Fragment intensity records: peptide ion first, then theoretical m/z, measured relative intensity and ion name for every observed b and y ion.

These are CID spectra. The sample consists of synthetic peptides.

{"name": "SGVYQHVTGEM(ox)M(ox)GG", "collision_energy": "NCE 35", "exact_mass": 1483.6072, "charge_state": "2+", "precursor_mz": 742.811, "msms": [[244.129, 3, "b_3"], [280.096, 13, "y_3"], [386.193, 1, "b_7²⁺"], [407.193, 4, "b_4"], [427.132, 42, "y_4"], [465.227, 2, "b_9²⁺"], [535.251, 6, "b_5"], [556.174, 6, "y_5"], [603.266, 17, "b_11²⁺"], [613.196, 72, "y_6"], [621.250, 45, "y_11²⁺"], [670.784, 6, "y_12²⁺"], [672.310, 11, "b_6"], [676.784, 65, "b_12²⁺"], [699.295, 8, "y_13²⁺"], [705.295, 40, "b_13²⁺"], [714.243, 41, "y_7"], [771.378, 47, "b_7"], [813.312, 10, "y_8"], [872.426, 100, "b_8"], [929.448, 15, "b_9"], [950.371, 23, "y_9"], [1058.490, 73, "b_10"], [1078.429, 10, "y_10"], [1205.526, 27, "b_11"], [1241.493, 7, "y_11"], [1340.561, 1, "y_12"]]}

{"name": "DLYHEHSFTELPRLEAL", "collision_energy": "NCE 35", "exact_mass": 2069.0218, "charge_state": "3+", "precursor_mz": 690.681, "msms": [[203.139, 1, "y_2"], [229.118, 2, "b_2"], [265.124, 1, "b_4²⁺"], [301.187, 1, "y_5²⁺"], [332.182, 1, "y_3"], [349.713, 4, "y_6²⁺"], [392.182, 1, "b_3"], [398.175, 5, "b_6²⁺"], [406.255, 2, "y_7²⁺"], [441.691, 7, "b_7²⁺"], [445.266, 1, "y_4"], [515.225, 9, "b_8²⁺"], [521.301, 2, "y_9²⁺"], [529.241, 5, "b_4"], [565.749, 19, "b_9²⁺"], [594.835, 2, "y_10²⁺"], [601.367, 3, "y_5"], [630.270, 59, "b_10²⁺"], [638.351, 4, "y_11²⁺"], [658.283, 8, "b_5"], [698.420, 100, "y_6"], [706.880, 1, "y_12²⁺"], [735.338, 1, "b_12²⁺"], [771.402, 5, "y_13²⁺"], [795.342, 12, "b_6"], [811.504, 24, "y_7"], [813.389, 7, "b_13²⁺"], [839.931, 12, "y_14²⁺"], [869.931, 4, "b_14²⁺"], [882.374, 6, "b_7"], [921.463, 22, "y_15²⁺"], [934.452, 46, "b_15²⁺"], [940.546, 20, "y_8"], [969.971, 85, "b_16²⁺"], [978.005, 1, "y_16²⁺"], [1029.443, 6, "b_8"], [1041.594, 20, "y_9"], [1130.490, 1, "b_9"], [1188.662, 3, "y_10"], [1259.533, 3, "b_10"], [1275.694, 1, "y_11"], [1372.617, 2, "b_11"], [1412.753, 1, "y_12"], [1469.670, 1, "b_12"], [1541.796, 1, "y_13"]]}

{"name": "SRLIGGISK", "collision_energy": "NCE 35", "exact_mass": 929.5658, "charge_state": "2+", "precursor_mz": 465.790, "msms": [[147.113, 14, "y_1"], [231.140, 1, "y_5²⁺"], [234.145, 40, "y_2"], [244.140, 10, "b_2"], [264.169, 1, "b_5²⁺"], [292.679, 1, "b_6²⁺"], [344.224, 2, "y_7²⁺"], [347.229, 4, "y_3"], [349.221, 3, "b_7²⁺"], [357.224, 8, "b_3"], [392.737, 16, "b_8²⁺"], [404.250, 5, "y_4"], [422.274, 6, "y_8²⁺"], [461.272, 10, "y_5"], [470.309, 6, "b_4"], [527.330, 8, "b_5"], [574.356, 9, "y_6"], [584.352, 21, "b_6"], [687.440, 22, "y_7"], [697.436, 100, "b_7"], [784.468, 56, "b_8"], [843.541, 1, "y_8"]]}

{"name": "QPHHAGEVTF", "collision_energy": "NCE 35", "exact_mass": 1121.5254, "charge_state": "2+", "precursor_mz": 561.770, "msms": [[166.086, 13, "y_1"], [226.119, 4, "b_2"], [267.134, 43, "y_2"], [286.140, 1, "b_5²⁺"], [363.178, 2, "b_3"], [366.202, 10, "y_3"], [379.172, 4, "b_7²⁺"], [428.707, 15, "b_8²⁺"], [449.214, 41, "y_8²⁺"], [479.230, 100, "b_9²⁺"], [495.245, 7, "y_4"], [500.236, 9, "b_4"], [571.274, 2, "b_5"], [623.304, 11, "y_6"], [628.295, 3, "b_6"], [757.338, 5, "b_7"], [760.362, 3, "y_7"], [856.406, 21, "b_8"], [897.421, 8, "y_8"], [957.454, 18, "b_9"], [994.474, 3, "y_9"]]}

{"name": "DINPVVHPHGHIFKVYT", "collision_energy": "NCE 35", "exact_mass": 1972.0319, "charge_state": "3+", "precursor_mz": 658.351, "msms": [[229.118, 6, "b_2"], [283.129, 2, "y_2"], [329.184, 1, "y_5²⁺"], [343.161, 6, "b_3"], [382.197, 1, "y_3"], [388.208, 1, "b_7²⁺"], [440.214, 1, "b_4"], [454.255, 1, "y_7²⁺"], [482.766, 2, "y_8²⁺"], [505.264, 1, "b_9²⁺"], [510.292, 1, "y_4"], [533.775, 3, "b_10²⁺"], [539.282, 6, "b_5"], [551.296, 2, "y_9²⁺"], [599.822, 12, "y_10²⁺"], [602.305, 4, "b_11²⁺"], [638.351, 7, "b_6"], [668.352, 4, "y_11²⁺"], [717.886, 9, "y_12²⁺"], [732.381, 3, "b_13²⁺"], [767.420, 4, "y_13²⁺"], [770.445, 2, "y_6"], [775.410, 2, "b_7"], [796.428, 3, "b_14²⁺"], [815.946, 100, "y_14²⁺"], [845.962, 2, "b_15²⁺"], [872.968, 56, "y_15²⁺"], [907.504, 1, "y_7"], [927.494, 3, "b_16²⁺"], [929.510, 1, "y_16²⁺"], [964.525, 1, "y_8"], [1009.521, 1, "b_9"], [1066.543, 1, "b_10"], [1101.584, 1, "y_9"], [1198.637, 1, "y_10"], [1335.696, 1, "y_11"], [1434.764, 1, "y_12"]]}